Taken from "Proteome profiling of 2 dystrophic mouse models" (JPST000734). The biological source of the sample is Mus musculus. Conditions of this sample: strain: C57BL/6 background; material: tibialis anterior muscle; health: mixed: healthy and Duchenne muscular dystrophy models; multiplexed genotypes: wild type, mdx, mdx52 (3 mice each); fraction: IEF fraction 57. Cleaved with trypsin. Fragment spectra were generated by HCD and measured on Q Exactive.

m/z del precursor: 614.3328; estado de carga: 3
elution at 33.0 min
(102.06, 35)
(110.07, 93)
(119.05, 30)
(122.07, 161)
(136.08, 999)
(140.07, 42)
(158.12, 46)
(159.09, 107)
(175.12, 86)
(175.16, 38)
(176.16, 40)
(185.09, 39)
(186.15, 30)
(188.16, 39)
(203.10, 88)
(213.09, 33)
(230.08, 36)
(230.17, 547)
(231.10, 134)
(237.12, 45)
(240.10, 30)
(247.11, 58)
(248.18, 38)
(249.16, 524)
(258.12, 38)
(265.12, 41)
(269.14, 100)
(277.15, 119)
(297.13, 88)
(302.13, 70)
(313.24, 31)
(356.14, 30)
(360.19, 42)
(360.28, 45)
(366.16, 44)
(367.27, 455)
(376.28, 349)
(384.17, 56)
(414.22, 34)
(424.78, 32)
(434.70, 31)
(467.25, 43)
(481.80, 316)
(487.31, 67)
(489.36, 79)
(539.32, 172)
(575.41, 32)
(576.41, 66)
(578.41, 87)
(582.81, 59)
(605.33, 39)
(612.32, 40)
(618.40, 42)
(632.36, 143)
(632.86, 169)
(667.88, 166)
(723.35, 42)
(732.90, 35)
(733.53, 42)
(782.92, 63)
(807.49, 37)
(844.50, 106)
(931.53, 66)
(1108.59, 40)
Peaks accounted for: {"102.06": "immonium E", "136.08": "immonium Y", "159.09": "immonium W", "203.10": "TE-CO internal", "213.09": "TE-H2O internal", "230.17": "intact tag", "231.10": "TE internal", "237.12": "YT-CO internal", "247.11": "YT-H2O internal", "249.16": "a2", "258.12": "AW internal", "265.12": "YT internal", "277.15": "b2", "302.13": "TEA internal", "360.19": "b3-H2O", "367.27": "y2 2+", "376.28": "y1", "424.78": "y3 2+", "481.80": "y4 2+", "539.32": "y5 2+", "632.36": "y6 2+", "632.86": "y6 2+ iso1", "667.88": "y7 2+", "733.53": "y2", "782.92": "y9 2+"}
Candidates: {"LYTEAWDNDK[TMT6plex]K[TMT6plex]": "confident, 99%"}
Modifications: a TMT 6/10/11-plex tag on K10 and a TMT 6/10/11-plex tag on K11 | Monoisotopic mass: 1839.9773 Da | Mass error: -0.4 ppm | Intensity explained: 70% | Bonds covered: 8 of 10 | Protein match: Nebulin (Neb, A0A571BF58) | Position in protein: 3689-3699 | Organism: Mus musculus | Order not shown by the fragments: L1-Y2, T3-E4